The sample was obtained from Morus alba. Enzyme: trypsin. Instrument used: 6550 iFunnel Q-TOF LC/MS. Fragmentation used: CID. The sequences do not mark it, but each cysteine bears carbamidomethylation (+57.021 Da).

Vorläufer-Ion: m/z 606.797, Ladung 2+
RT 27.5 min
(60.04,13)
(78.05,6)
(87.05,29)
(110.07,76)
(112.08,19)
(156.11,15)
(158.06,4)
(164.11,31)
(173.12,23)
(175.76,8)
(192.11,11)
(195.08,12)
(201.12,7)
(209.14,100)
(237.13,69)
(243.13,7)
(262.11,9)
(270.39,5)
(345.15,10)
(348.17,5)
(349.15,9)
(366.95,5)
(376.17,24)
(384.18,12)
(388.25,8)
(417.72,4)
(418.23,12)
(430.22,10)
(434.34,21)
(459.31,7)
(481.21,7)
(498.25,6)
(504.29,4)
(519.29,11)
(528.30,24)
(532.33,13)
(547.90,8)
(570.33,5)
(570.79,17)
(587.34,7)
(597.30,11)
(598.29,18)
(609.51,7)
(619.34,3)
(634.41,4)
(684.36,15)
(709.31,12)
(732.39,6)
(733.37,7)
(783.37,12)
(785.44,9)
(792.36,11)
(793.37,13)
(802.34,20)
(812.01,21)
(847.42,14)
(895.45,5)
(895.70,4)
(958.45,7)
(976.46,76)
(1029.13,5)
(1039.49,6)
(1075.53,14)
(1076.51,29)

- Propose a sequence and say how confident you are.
  HVEDLDTIDR
Posterior probability: 99%

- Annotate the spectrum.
  * 110.07 = immonium H
* 209.14 = a2
* 237.13 = b2
* 348.17 = b3-H2O
* 481.21 = b4
* 598.29 = precursor-NH3^2+
* 709.31 = b6
* 732.39 = y6
* 792.36 = b7-H2O
* 847.42 = y7
* 958.45 = y8-H2O
* 976.46 = y8
* 1075.53 = y9

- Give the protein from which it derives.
  NADH dehydrogenase [ubiquinone] 1 beta subcomplex subunit 9 (L484_004478, W9R9D4, Morus notabilis), residues 57 to 66.

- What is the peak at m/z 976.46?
  The annotation at m/z 976.46 is y8, which stands for the last 8 residues (EDLDTIDR), charge 1+.

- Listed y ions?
  y6, y7, y8 and y9.

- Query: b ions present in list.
  b2, b4 and b6.